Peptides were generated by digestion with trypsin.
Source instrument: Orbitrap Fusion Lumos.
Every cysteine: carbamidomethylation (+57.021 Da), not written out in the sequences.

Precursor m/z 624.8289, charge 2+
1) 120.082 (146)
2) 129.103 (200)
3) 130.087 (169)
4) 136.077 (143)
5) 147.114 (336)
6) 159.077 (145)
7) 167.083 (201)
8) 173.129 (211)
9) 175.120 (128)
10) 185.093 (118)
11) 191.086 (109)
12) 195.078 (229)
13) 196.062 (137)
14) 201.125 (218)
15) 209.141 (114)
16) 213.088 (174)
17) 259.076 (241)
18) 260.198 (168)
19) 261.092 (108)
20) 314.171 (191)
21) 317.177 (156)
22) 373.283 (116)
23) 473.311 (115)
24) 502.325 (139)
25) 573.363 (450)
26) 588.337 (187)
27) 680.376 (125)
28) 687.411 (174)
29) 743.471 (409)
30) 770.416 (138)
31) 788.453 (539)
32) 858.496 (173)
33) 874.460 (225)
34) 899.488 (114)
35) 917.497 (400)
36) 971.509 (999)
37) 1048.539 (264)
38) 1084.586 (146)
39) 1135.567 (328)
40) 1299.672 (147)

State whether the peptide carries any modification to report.
Nope.

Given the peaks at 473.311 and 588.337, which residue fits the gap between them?
The step is 115.026; aspartate (D) has residue mass 115.027 and matches it.

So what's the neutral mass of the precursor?
Neutral mass = 2 × (m/z − 1.00728) = 1247.643 Da.

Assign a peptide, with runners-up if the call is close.
1) LSMETVDNIVK, high, 99%

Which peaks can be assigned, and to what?
m/z 788.453: y7
m/z 917.497: y8
m/z 147.114: y1
m/z 1135.567: y10
m/z 1048.539: y9
m/z 201.125: b2
m/z 173.129: a2
m/z 129.103: y1-H2O
m/z 588.337: y5
m/z 687.411: y6
m/z 130.087: y1-NH3
m/z 473.311: y4
m/z 899.488: y8-H2O

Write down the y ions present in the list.
y1, y4, y5, y6, y7, y8, y9 and y10.

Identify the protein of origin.
EF-hand domain-containing protein (g.16952, A0A1B6EK53, Cuerna arida), residues 70 to 80 (not unique: other genes encoding it, 2).

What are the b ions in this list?
b2.

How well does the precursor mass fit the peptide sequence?
Referenced to the computed m/z of 624.8288, the error is +0.1 ppm.